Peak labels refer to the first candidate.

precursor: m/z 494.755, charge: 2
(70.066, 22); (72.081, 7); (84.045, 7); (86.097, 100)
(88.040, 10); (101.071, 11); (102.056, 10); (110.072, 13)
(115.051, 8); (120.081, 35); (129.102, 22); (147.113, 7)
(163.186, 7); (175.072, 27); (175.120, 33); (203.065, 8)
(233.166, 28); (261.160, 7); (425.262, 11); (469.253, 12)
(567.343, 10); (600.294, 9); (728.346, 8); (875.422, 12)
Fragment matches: {"147.113": "y1", "469.253": "y4", "600.294": "y5", "875.422": "y7", "261.160": "b2", "129.102": "y1-18", "233.166": "a2", "84.045": "imm Q-17", "86.097": "imm L/I", "101.071": "imm Q", "110.072": "imm H", "120.081": "imm F"}
Peptide call: IFQMHANK (99%)
Mods: none
Molecular formula: C44H69N13O11S
Monoisotopic mass: 987.4960 Da
Explained intensity: 62%
Backbone bonds with an ion: 5 of 7
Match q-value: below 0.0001
Observed mass: 987.495 Da
Residues the ladder does not order: H5-N7

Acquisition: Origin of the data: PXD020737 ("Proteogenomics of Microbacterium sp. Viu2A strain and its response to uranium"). Organism: Microbacterium sp. Sample details: strain: Viu2A. Digest: trypsin. The measurements were made on Q Exactive HF.